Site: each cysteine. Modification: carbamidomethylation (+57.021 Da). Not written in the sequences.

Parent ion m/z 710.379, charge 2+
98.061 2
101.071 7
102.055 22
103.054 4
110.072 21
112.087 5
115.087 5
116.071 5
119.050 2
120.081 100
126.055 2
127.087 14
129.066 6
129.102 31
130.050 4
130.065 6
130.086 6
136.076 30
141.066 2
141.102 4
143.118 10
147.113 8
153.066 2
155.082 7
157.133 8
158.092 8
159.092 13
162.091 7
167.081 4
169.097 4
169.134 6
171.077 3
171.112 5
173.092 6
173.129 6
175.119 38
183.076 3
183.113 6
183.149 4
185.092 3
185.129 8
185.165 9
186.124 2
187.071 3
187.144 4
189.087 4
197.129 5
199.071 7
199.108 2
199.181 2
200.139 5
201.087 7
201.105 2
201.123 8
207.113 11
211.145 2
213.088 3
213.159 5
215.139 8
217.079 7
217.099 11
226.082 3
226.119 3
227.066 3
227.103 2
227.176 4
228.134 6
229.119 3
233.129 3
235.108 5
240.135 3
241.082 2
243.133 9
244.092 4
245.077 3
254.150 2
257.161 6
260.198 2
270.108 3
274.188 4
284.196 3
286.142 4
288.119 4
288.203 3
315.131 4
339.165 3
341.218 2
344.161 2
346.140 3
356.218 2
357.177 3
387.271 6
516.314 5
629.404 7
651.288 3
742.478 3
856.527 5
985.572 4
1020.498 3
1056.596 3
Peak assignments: y1+ +R 175.12, y2+ +V 274.19, y3+ +I 387.27, y4+ +E 516.31, y5+ +L 629.40, y6+ +L 742.48, y7+ +N 856.53, y8+ +E 985.57, y9+ +A 1056.60, b2+ +FS 235.11, y1-NH3+ 158.09, y2-NH3+ 257.16, b2-H2O+ 217.10, b3-H2O+ 346.14, a2+ 207.11, internal SEA-H2O 270.11, internal SEA 288.12, internal AEN 315.13, internal ENL-H2O 339.17, internal NLL 341.22, internal LLE 356.22, internal ENL 357.18, immonium E 102.06, immonium R-NH3 112.09, immonium F 120.08
Hits:
1. FSEAENLLEIVR, confident
Modifications: none
Chemical formula: C63H102N16O21
Bonds covered: 10 of 11
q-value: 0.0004
Measured neutral mass: 1418.743 Da
Residues whose order the peaks leave open: F1-S2

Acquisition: Proteolytic enzyme: trypsin. Fragmented by HCD.